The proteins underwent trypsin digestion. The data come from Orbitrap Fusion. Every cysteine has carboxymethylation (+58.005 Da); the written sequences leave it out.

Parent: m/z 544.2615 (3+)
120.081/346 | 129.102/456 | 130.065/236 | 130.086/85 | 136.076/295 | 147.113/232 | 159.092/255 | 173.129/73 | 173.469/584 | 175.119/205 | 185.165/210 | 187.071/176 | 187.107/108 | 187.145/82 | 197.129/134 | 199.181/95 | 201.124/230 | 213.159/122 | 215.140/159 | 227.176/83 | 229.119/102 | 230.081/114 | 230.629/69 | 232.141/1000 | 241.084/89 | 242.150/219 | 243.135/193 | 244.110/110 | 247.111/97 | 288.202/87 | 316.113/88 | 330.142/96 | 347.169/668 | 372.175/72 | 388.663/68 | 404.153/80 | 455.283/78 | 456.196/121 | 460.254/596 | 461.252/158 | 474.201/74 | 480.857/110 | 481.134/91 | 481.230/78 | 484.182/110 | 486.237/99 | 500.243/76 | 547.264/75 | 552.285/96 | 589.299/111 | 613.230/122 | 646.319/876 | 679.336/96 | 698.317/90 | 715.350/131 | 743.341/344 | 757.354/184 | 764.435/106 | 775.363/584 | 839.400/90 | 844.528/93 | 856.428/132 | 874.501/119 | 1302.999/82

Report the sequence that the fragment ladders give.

The precursor m/z of 544.2615 at charge 3+ translates to a neutral mass of 1629.763 Da.

With water plus a proton (19.018) as the starting point, the y ladder from the C-terminus reads:
y1 175.119: +156.101 = R
y2 232.141: +57.022 = G
y3 347.169: +115.028 = tentatively D
y4 460.254: +113.085 = L/I
y5 589.299: +129.045 = E
y6 646.319: +57.020 = G
y7 775.363: +129.044 = E
MH+ - last y ion: 855.41 = a gap, left open

b ladder, read from the N-terminal end, beginning with a proton (1.007):
b2 242.150: +241.143 = a gap that could be L/I + Q
b4 500.243: +258.093 = tentatively E + E
b6 743.341: +243.098 = a gap that could be D + Q, or E + N, or G + W
b7 856.428: +113.087 = L/I

Result: <241.143><258.093><243.098>LEGEL<115.028>GR, incomplete where a mass is shown. L stands for leucine or isoleucine, which have the same mass.

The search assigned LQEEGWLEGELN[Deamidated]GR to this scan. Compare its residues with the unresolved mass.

LQ weighs 241.143, for the gap of 241.143.
EE weighs 258.085, for the gap of 258.093.
GW weighs 243.101, for the gap of 243.098.
N[Deamidated] weighs 115.027, for the gap of 115.028.
Its calculated mass is 1629.763 Da, and the precursor gives 1629.763.

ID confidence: 0.99
Fragment matches: 175.12 y1, 232.14 y2, 347.17 y3, 460.25 y4, 230.63 y4(2+), 589.30 y5, 646.32 y6, 775.36 y7, 242.15 b2, 500.24 b4, 743.34 b6, 856.43 b7, 330.14 y3-NH3, 757.35 y7-H2O, 839.40 b7-NH3, 715.35 a6, 187.07 EG internal, 201.12 LN[Deamidated]-CO internal, 215.14 LE-CO internal, 229.12 LN[Deamidated] internal, 243.14 LE internal, 244.11 GW internal, 486.24 EGWL internal, 159.09 imm(W)